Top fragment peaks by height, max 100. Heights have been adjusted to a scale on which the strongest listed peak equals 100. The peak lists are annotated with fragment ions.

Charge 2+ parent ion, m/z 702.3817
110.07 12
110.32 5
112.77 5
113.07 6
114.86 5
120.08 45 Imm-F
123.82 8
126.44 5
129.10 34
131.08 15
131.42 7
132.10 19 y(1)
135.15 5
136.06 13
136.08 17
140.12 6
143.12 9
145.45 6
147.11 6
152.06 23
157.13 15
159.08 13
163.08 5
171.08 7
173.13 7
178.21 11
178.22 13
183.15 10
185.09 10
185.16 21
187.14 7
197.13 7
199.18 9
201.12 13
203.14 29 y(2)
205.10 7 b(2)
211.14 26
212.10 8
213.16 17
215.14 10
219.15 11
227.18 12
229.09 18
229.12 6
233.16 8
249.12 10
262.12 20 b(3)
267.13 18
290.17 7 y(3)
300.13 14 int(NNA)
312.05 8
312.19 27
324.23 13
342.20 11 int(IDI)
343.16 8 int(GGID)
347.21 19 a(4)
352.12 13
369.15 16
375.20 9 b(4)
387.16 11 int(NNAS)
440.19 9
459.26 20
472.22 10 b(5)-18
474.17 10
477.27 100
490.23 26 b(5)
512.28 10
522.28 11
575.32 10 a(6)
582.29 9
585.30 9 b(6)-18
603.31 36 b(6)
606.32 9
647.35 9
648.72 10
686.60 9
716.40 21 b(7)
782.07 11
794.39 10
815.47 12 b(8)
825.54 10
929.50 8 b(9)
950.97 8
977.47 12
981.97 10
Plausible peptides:
- FGGIDILVNNASAI - confident, 99%
Monoisotopic mass: 1402.7456 Da; Matched intensity: 29%; Residues the ladder does not order: F1-G2, N10-A11

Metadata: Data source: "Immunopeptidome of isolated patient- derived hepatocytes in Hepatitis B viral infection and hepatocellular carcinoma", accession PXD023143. Taxon: Homo sapiens. Sample conditions: extract: HLA-I bound peptides (immunoprecipitation). A protease was not used on the sample before the peptides were measured. Instrument: Orbitrap Fusion Lumos; fragmentation: HCD.